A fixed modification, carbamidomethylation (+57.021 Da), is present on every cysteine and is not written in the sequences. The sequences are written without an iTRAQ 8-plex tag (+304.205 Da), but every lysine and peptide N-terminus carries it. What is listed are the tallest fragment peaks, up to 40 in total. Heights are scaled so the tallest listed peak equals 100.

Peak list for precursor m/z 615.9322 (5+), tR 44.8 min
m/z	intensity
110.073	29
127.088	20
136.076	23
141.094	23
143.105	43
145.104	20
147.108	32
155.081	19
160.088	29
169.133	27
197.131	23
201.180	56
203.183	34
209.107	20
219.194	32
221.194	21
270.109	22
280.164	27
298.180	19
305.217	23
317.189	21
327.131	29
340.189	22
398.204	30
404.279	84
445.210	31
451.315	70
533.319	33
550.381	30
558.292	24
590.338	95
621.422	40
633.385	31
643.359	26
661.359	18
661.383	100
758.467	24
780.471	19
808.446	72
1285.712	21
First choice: VEGAFPVTM[Oxidation]LPGDGVGPELMHAVK [strong]
Mods: oxidation on M9
Elemental formula: C124[13C]14H223N33[15N]2O39S2
Monoisotopic mass: 3074.6394 Da
Mass error: -4.8 ppm
Intensity explained: 55%
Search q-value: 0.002
Protein's organism: Mus musculus
Observed mass: 3074.625 Da
What each peak is:
110.073	Imm-H
155.081	PG internal
270.109	PGD internal
404.279	b1
445.210	PVTM[Oxidation] internal
451.315	y1
533.319	b2
550.381	y2
558.292	PVTM[Oxidation]L internal
590.338	b3
621.422	y3
633.385	a4
643.359	y9 2+
661.383	b4
758.467	y4
808.446	b5
1285.712	y9

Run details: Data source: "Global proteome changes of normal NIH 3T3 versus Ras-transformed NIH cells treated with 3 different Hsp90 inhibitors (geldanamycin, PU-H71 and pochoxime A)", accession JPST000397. Sample organism: Mus musculus. For digestion, trypsin was used. Spectrometer: TripleTOF 5600.